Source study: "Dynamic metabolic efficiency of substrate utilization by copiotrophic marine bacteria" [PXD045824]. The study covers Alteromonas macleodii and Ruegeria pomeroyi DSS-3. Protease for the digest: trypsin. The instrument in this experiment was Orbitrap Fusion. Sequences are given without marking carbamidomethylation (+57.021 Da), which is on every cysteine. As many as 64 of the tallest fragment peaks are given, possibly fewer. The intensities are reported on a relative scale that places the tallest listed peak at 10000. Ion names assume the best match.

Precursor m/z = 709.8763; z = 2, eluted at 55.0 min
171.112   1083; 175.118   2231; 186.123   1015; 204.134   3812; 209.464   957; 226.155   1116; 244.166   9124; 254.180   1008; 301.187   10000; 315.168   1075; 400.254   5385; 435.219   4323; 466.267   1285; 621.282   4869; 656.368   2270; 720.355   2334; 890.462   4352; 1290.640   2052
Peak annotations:
- y7, 621.282
- y10, 890.462
- y5, 435.219
- y2, 204.134
- y8, 720.355
- y14, 1290.640
- int. LG, 171.112
- b3, 315.168
- b2, 186.123
Candidate peptides:
* KGETLGIVGESGSGK - 99%
Modified residues: none
Formula: C59H103N17O23
Monoisotopic mass: 1417.7413 Da
Mass error: -2.3 ppm
Bond coverage: 8 of 14
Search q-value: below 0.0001
Protein match: Oligopeptide ABC transporter, ATP-binding protein (SPO1213, Q5LU45)
Protein's organism: Ruegeria pomeroyi